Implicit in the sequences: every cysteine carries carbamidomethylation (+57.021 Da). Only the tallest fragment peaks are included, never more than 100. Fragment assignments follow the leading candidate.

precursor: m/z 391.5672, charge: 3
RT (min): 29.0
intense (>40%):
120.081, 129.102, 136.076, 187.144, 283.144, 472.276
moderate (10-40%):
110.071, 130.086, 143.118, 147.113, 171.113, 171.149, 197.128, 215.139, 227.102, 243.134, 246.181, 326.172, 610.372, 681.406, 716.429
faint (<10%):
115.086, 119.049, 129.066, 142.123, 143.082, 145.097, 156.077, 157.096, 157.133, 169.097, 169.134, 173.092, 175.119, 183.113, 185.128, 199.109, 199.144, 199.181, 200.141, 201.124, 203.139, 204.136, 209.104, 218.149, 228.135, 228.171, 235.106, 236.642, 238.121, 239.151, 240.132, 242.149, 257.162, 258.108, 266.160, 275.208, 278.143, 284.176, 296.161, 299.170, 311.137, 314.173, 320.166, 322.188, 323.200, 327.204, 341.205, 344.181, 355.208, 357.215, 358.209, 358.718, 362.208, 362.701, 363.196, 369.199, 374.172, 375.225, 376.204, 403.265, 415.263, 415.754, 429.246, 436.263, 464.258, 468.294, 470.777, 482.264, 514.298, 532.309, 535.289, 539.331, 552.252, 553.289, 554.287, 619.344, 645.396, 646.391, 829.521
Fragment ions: 147.113: y1 | 275.208: y2 | 403.265: y3 | 532.309: y4 | 645.396: y5 | 323.200: y5++ | 716.429: y6 | 358.718: y6++ | 829.521: y7 | 415.263: y7++ | 215.139: b2 | 344.181: b3 | 129.102: y1-H2O | 130.086: y1-NH3 | 514.298: y4-H2O | 470.777: y8-H2O++ | 197.128: b2-H2O | 326.172: b3-H2O | 187.144: a2 | 296.161: internal EIA-H2O | 314.173: internal EIA
Interpretation: TLEIALEQKK
Chance of being right: 99%
Error: -1.2 ppm; Matched intensity: 28%; Bond coverage: 8 of 9; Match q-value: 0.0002; Residues the ladder does not order: T1-L2

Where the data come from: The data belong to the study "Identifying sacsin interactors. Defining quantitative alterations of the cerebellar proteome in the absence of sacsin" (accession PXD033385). The study covers Homo sapiens and Mus musculus. Recorded for this sample: strain: C57BL/6; material: cerebellum; genotype: wild type; extract: whole tissue lysate (8 M urea); method: Orbitrap Exploris 480. Proteins were subjected to digestion with trypsin. Acquired with HCD fragmentation.